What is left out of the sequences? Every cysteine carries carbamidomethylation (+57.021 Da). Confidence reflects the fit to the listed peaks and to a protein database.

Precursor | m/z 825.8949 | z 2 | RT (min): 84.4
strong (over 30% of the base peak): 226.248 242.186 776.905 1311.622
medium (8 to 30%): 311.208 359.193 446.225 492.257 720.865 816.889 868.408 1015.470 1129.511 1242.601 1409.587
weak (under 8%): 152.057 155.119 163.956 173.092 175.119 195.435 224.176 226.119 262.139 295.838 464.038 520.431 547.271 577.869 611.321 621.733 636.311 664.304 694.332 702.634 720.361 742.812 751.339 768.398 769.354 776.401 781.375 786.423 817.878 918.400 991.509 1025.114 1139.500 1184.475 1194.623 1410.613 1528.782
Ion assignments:
y2 +DK	262.139
y3 +P	359.193
y4 +S	446.225
y5 +T	547.271
y6 +F	694.332
y7 +S	781.375
y8 +S	868.408
y9 +F	1015.470
y10 +N	1129.511
y11 +I	1242.601
y12 +S[+79.9663]	1409.587
y13^2+ +K	769.354
b2 +LK	242.186
b5 +S[+79.9663]IN	636.311
y12-H3PO4	1311.622
y13-H3PO4^2+	720.361
b2-H2O	224.176
b3-H3PO4	311.208
b11-H3PO4	1194.623
precursor-H3PO4^2+	776.905
precursor-H2O^2+	816.889
y13-H3PO4^2+ isotope	720.865
Sequences that fit:
1) LKS[+79.9663]INFSSFTSPDK (99%)
Monoisotopic mass: 1649.7702 Da
Order not shown by the fragments: D13-K14

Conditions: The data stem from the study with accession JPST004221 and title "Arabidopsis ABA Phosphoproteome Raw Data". Species of origin: Arabidopsis thaliana. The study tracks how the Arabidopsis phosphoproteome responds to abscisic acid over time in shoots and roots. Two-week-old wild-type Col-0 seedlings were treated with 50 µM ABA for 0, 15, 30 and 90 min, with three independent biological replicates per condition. Experimental condition: strain: Col-0; genotype: wild type; material: root; treatment: abscisic acid (ABA); dose: 50 µM; time: 0 min; extract: phosphopeptide enrichment (HAMMOC). The digesting enzyme was trypsin. Which instrument and fragmentation? Q Exactive and HCD.